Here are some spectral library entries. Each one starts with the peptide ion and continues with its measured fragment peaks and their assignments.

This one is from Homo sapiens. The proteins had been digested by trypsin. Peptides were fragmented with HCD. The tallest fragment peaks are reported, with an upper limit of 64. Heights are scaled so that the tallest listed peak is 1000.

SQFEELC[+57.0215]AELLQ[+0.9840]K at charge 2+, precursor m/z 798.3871
x: 147.113, I: 125, ion: y(1)
x: 159.091, I: 166
x: 171.113, I: 52
x: 173.128, I: 107
x: 175.119, I: 119
x: 181.060, I: 234
x: 197.129, I: 56
x: 199.071, I: 121, ion: b(2)-NH3
x: 200.140, I: 51
x: 201.122, I: 121
x: 215.138, I: 58
x: 216.098, I: 1000, ion: b(2)
x: 228.134, I: 54
x: 229.118, I: 124
x: 242.150, I: 117
x: 249.123, I: 134, ion: int FE-CO
x: 258.144, I: 110, ion: y(2)-H2O
x: 259.092, I: 98, ion: int EE
x: 277.118, I: 233, ion: int FE
x: 329.182, I: 56
x: 363.167, I: 152, ion: b(3)
x: 371.191, I: 52
x: 389.240, I: 135, ion: y(3)
x: 406.161, I: 153, ion: int FEE
x: 474.202, I: 138, ion: b(4)-H2O
x: 492.206, I: 101, ion: b(4)
x: 502.324, I: 189, ion: y(4)
x: 541.347, I: 54
x: 557.258, I: 134
x: 559.921, I: 192
x: 631.366, I: 111, ion: y(5)
x: 642.341, I: 57
x: 655.388, I: 93
x: 670.340, I: 159
x: 702.401, I: 223, ion: y(6)
x: 712.411, I: 544
x: 716.324, I: 98, ion: b(6)-H2O
x: 744.298, I: 116
x: 769.403, I: 50
x: 825.495, I: 451
x: 845.383, I: 50
x: 856.490, I: 57
x: 862.439, I: 498, ion: y(7)
x: 867.433, I: 174
x: 907.368, I: 103
x: 924.566, I: 439
x: 937.483, I: 49
x: 955.408, I: 91
x: 975.519, I: 376, ion: y(8)
x: 977.506, I: 110
x: 1026.454, I: 54
x: 1052.519, I: 49
x: 1086.557, I: 50, ion: y(9)-H2O
x: 1094.669, I: 203
x: 1104.558, I: 491, ion: y(9)
x: 1106.550, I: 110
x: 1163.573, I: 49
x: 1166.600, I: 90
x: 1181.563, I: 117
x: 1182.585, I: 49
x: 1223.702, I: 108
x: 1233.607, I: 441, ion: y(10)
x: 1380.674, I: 701, ion: y(11)
x: 1382.654, I: 182
Conf.: near certain

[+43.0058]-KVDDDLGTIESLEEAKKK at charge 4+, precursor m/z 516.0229
x: 143.081, I: 89
x: 143.118, I: 108
x: 147.112, I: 508, ion: y(1)
x: 155.081, I: 218
x: 169.133, I: 104
x: 173.128, I: 470, ion: int SL-CO
x: 175.119, I: 191
x: 183.148, I: 156
x: 187.143, I: 595, ion: int TI-CO
x: 189.086, I: 113
x: 197.127, I: 104, ion: int TI-H2O
x: 199.070, I: 461
x: 200.138, I: 376, ion: int AK
x: 201.123, I: 375, ion: int SL
x: 215.138, I: 483, ion: int TI
x: 226.155, I: 718
x: 231.059, I: 125, ion: int DD
x: 243.133, I: 181, ion: int IE
x: 254.149, I: 378, ion: b(2)-NH3
x: 255.145, I: 94
x: 257.197, I: 188, ion: y(2)-H2O
x: 271.178, I: 135, ion: b(2)
x: 275.207, I: 394, ion: y(2)
x: 330.129, I: 156, ion: int VDD
x: 330.166, I: 124, ion: int IES
x: 342.166, I: 98
x: 346.087, I: 107, ion: int DDD
x: 354.167, I: 153
x: 369.177, I: 187, ion: b(3)-NH3
x: 386.207, I: 136, ion: b(3)
x: 423.255, I: 181, ion: y(7)++
x: 466.775, I: 432, ion: y(8)++
x: 469.232, I: 670
x: 474.340, I: 415, ion: y(4)
x: 484.203, I: 106, ion: b(4)-NH3
x: 488.281, I: 127
x: 498.254, I: 128
x: 501.237, I: 195, ion: b(4)
x: 504.291, I: 111
x: 513.281, I: 137
x: 522.291, I: 549, ion: y(9)-H2O++
x: 531.294, I: 119, ion: y(9)++
x: 531.798, I: 156, ion: y(9)++ isotope
x: 587.839, I: 207, ion: y(10)++
x: 588.331, I: 108
x: 599.230, I: 659, ion: b(5)-NH3
x: 603.383, I: 347, ion: y(5)
x: 609.848, I: 122
x: 616.259, I: 1000, ion: b(5)
x: 617.254, I: 299
x: 657.868, I: 392, ion: y(12)-H2O++
x: 658.367, I: 432, ion: y(12)-NH3++
x: 666.867, I: 135, ion: y(12)++
x: 667.377, I: 207
x: 679.437, I: 96
x: 682.308, I: 105
x: 714.412, I: 133, ion: y(6)-H2O
x: 732.420, I: 686, ion: y(6)
x: 753.350, I: 101
x: 787.346, I: 109
x: 845.509, I: 139, ion: y(7)
x: 932.546, I: 678, ion: y(8)
x: 933.533, I: 311
x: 1061.581, I: 555, ion: y(9)
Conf.: near certain

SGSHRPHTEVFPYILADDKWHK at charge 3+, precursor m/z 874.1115
x: 110.072, I: 135, ion: immonium H
x: 120.082, I: 186, ion: immonium F
x: 129.103, I: 143, ion: y(1)-H2O
x: 136.076, I: 181, ion: immonium Y
x: 147.114, I: 62, ion: y(1)
x: 175.120, I: 152
x: 185.166, I: 52
x: 233.130, I: 151, ion: int PY-CO
x: 261.126, I: 355, ion: int PY
x: 284.175, I: 197, ion: y(2)
x: 374.209, I: 157, ion: int PYI
x: 421.706, I: 64, ion: b(8)-H2O++
x: 470.254, I: 137, ion: y(3)
x: 473.223, I: 52
x: 481.240, I: 102
x: 486.225, I: 142, ion: b(9)-H2O++
x: 487.299, I: 126
x: 495.235, I: 680, ion: b(9)++
x: 525.257, I: 181, ion: b(5)
x: 530.772, I: 346
x: 535.769, I: 61, ion: b(10)-H2O++
x: 544.769, I: 1000, ion: b(10)++
x: 563.311, I: 54, ion: y(9)++
x: 598.350, I: 181, ion: y(4)
x: 604.307, I: 287
x: 609.293, I: 109, ion: b(11)-H2O++
x: 618.302, I: 928, ion: b(11)++
x: 666.828, I: 249, ion: b(12)++
x: 693.368, I: 332, ion: y(11)++
x: 693.873, I: 343, ion: y(11)++ isotope
x: 713.376, I: 149, ion: y(5)
x: 734.365, I: 199
x: 747.388, I: 186
x: 748.366, I: 416, ion: b(13)++
x: 748.866, I: 482, ion: b(13)++ isotope
x: 759.375, I: 50, ion: b(7)
x: 767.401, I: 63
x: 790.902, I: 115
x: 791.405, I: 134
x: 804.901, I: 284, ion: b(14)++
x: 805.405, I: 341, ion: b(14)++ isotope
x: 828.407, I: 156, ion: y(6)
x: 861.441, I: 111, ion: b(15)++
x: 861.944, I: 171, ion: b(15)++ isotope
x: 862.425, I: 213
x: 866.419, I: 125
x: 868.103, I: 104, ion: prec-H2O+++
x: 878.408, I: 55
x: 897.471, I: 53
x: 899.444, I: 420, ion: y(7)
x: 900.435, I: 214
x: 989.457, I: 145, ion: b(9)
x: 1012.521, I: 537, ion: y(8)
x: 1076.541, I: 53
x: 1088.530, I: 267, ion: b(10)
x: 1125.620, I: 203, ion: y(9)
x: 1160.572, I: 55, ion: b(20)-NH3++
x: 1207.602, I: 120, ion: a(11)
x: 1235.601, I: 639, ion: b(11)
x: 1237.620, I: 202, ion: b(21)++
x: 1385.736, I: 491, ion: y(11)
x: 1435.620, I: 105
x: 1495.717, I: 52, ion: b(13)
x: 1532.798, I: 57, ion: y(12)
Conf.: near certain